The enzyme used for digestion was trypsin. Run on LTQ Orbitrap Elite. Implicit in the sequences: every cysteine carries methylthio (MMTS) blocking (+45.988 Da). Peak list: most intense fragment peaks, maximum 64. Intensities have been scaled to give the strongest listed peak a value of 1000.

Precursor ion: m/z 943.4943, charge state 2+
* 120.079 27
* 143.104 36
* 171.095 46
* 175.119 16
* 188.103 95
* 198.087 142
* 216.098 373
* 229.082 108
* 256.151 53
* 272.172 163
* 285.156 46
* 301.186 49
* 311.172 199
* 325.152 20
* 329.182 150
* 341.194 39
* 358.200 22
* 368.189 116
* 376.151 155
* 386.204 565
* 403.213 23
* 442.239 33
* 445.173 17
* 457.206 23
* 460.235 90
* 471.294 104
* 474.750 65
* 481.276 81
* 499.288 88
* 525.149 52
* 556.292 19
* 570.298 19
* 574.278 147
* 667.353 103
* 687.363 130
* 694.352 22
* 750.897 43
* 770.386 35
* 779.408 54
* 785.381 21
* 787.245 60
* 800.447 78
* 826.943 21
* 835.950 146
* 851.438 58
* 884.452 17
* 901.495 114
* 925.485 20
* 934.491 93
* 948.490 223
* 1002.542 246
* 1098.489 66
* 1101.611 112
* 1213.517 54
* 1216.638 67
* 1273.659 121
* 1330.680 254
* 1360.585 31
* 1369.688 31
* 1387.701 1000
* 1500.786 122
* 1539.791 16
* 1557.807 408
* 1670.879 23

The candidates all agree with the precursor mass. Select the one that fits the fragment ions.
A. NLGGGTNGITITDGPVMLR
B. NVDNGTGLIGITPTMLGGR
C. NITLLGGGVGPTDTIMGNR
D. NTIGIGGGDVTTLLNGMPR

Which one? D, NTIGIGGGDVTTLLNGMPR.

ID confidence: 99%
Assignments: 175.119: y1, 272.172: y2, 403.213: y3, 460.235: y4, 574.278: y5, 687.363: y6, 800.447: y7, 901.495: y8, 1002.542: y9, 1101.611: y10, 1216.638: y11, 1273.659: y12, 1330.680: y13, 1387.701: y14, 694.352: y14^2, 1500.786: y15, 750.897: y15^2, 1557.807: y16, 779.408: y16^2, 1670.879: y17, 835.950: y17^2, 216.098: b2, 329.182: b3, 386.204: b4, 499.288: b5, 785.381: b9, 884.452: b10, 1369.688: y14-18, 1539.791: y16-18, 826.943: y17-18^2, 198.087: b2-18, 311.172: b3-18, 368.189: b4-18, 481.276: b5-18, 188.103: a2, 301.186: a3, 471.294: a5, 934.491: precursor-18^2, 285.156: internal LNG